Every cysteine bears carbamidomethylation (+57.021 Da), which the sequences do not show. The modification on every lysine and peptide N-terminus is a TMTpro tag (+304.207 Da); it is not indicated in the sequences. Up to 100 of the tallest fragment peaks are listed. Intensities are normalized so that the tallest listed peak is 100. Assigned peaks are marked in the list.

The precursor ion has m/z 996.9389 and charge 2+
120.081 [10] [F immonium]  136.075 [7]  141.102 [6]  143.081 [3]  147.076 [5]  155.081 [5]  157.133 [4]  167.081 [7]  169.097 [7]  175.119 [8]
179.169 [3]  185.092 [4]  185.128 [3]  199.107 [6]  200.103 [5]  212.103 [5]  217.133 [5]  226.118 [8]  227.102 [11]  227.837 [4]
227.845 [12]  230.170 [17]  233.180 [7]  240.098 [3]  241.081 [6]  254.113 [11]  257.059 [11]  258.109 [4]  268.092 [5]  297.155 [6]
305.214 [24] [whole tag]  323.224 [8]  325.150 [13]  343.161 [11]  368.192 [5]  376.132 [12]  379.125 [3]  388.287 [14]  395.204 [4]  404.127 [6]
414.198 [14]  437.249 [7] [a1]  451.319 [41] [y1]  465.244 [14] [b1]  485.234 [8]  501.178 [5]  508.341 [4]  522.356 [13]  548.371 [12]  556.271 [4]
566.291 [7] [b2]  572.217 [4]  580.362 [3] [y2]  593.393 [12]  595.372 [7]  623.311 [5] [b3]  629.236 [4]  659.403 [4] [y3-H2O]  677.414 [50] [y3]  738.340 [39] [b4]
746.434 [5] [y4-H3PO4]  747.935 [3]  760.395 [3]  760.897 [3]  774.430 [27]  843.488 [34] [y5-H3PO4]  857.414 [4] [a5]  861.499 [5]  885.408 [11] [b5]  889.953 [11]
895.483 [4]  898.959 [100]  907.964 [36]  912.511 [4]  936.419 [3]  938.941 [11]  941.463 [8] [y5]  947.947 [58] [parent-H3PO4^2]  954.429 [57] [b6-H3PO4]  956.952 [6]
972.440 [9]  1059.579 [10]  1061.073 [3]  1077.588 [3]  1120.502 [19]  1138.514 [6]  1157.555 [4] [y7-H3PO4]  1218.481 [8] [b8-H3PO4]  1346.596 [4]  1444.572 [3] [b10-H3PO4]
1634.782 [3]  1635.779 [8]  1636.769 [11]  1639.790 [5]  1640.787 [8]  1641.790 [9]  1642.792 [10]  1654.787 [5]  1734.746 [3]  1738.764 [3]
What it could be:
  CTGDFS[Phospho]PS[Phospho]PEK: 0.99
Bond coverage: 9 of 10
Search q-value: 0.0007
Protein: Protein TASOR 2 (TASOR2, Q5VWN6)
Protein positions: 1534-1544
Protein's organism: Homo sapiens
Measured neutral mass: 1991.863 Da
Order taken from the database: P7-S8

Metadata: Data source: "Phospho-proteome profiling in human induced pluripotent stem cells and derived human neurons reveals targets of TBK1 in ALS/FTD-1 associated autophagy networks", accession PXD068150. Sample: Homo sapiens. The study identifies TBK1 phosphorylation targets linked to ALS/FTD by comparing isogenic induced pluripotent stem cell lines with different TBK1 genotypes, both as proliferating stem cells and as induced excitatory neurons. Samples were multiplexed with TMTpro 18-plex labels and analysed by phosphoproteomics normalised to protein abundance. Experimental condition: method: TMTpro 18-plex, Orbitrap HCD MS2. The protease here was trypsin. These are HCD spectra.